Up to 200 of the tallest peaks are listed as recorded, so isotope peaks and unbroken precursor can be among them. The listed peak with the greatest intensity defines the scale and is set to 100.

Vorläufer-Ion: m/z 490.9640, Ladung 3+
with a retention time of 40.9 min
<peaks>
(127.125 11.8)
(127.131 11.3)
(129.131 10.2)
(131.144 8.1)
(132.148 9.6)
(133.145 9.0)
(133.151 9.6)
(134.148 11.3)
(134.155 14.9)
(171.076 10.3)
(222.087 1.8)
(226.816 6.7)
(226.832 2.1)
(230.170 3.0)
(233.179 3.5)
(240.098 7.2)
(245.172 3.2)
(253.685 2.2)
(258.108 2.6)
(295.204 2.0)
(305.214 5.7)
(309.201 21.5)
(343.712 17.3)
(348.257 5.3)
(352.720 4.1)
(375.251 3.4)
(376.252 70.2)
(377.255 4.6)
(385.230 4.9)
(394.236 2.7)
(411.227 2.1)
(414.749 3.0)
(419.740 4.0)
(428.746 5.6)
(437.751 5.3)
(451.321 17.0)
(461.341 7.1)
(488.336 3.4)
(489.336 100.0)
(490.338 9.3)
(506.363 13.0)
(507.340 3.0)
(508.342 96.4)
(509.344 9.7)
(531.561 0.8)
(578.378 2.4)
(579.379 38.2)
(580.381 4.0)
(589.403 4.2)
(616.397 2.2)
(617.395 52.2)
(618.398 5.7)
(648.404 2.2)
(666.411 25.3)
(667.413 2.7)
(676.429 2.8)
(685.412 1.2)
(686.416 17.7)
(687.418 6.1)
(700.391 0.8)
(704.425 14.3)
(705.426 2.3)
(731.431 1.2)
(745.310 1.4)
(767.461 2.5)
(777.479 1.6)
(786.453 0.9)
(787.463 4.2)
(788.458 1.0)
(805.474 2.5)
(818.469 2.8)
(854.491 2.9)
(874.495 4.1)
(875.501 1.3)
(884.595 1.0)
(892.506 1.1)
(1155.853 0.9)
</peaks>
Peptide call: [+304.2071]-AIQSTSAGK[+304.2071] [near certain]
Matched intensity: 80%
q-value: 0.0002
From protein: OmpH protein (ompH, Q6MMX8)
Protein positions: 31-39
Measured neutral mass: 1469.870 Da
Interpreted peaks: 489.336 b2+ | 508.342 y2+ | 376.252 b1+ | 617.395 b3+ | 579.379 y3+ | 666.411 y4+ | 686.416 b4-H2O+ | 451.321 y1+ | 134.155 reporter ion | 704.425 b4+ | 127.125 reporter ion | 134.148 reporter ion | 127.131 reporter ion | 129.131 reporter ion | 509.344 y2+ isotope | 132.148 reporter ion | 133.151 reporter ion | 490.338 b2+ isotope | 133.145 reporter ion | 131.144 reporter ion | 461.341 a2+ | 687.418 b4-H2O+ isotope | 618.398 b3+ isotope | 305.214 whole tag | 348.257 a1+ | 377.255 b1+ isotope | 787.463 b5-H2O+ | 589.403 a3+ | 874.495 b6-H2O+ | 580.381 y3+ isotope | 854.491 y6+ | 676.429 a4+ | 667.413 y4+ isotope | 805.474 b5+ | 767.461 y5+ | 705.426 b4+ isotope | 648.404 y4-H2O+ | 777.479 a5+ | 875.501 b6-H2O+ isotope | 892.506 b6+

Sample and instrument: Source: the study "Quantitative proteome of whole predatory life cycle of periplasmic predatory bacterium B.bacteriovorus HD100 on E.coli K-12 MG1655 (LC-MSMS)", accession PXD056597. The specimen is from Bdellovibrio bacteriovorus HD100. Sample conditions: strain: HD100 and K-12 MG1655; material: cell pellet; genotype: wild type; medium: Ca/HEPES buffer. Proteolysis was carried out with trypsin. The instrument used was Orbitrap Fusion Lumos.